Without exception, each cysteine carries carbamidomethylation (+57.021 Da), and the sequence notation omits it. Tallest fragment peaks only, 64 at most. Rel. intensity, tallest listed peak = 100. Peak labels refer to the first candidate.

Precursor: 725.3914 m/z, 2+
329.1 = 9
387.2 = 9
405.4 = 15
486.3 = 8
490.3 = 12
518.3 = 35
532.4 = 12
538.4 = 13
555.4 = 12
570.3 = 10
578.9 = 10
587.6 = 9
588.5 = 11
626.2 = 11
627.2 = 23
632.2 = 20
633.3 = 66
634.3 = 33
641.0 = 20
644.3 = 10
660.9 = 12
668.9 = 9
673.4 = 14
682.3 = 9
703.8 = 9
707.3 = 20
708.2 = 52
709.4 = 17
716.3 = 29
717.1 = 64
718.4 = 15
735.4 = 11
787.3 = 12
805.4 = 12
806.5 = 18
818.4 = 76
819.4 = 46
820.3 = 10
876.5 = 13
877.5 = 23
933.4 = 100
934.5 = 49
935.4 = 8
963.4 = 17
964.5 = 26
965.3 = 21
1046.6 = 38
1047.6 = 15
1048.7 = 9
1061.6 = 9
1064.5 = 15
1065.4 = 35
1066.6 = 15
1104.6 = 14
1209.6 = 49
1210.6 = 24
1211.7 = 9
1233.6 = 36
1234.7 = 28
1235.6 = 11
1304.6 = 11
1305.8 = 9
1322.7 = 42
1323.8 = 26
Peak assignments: 329.1 = y3-H2O; 387.2 = b3-H2O; 490.3 = a4; 518.3 = b4; 632.2 = y5 or b5; 716.3 = prec-H2O²⁺; 818.4 = y7; 819.4 = y7 isotope; 1304.6 = y11-NH3
Shortlist:
1. KLYINGEWVEAK	tentative, 60%
Measured neutral mass: 1448.768 Da

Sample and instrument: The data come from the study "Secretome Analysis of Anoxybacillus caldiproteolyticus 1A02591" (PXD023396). Organism(s): Thermaerobacillus caldiproteolyticus. The sample: strain: 1A02591; material: culture supernatant (secretome); medium: casein medium (0.3% casein, 0.2% yeast extract, artificial seawater, pH 7.5); time: 12 h growth at 55°C; extract: TCA/acetone precipitated proteins, trypsin digest; genome: JAEILW000000000. The digestion used trypsin. Run on LTQ Orbitrap Elite, fragmented with CID. Low-resolution MS/MS; allow 0.5 m/z on fragment masses.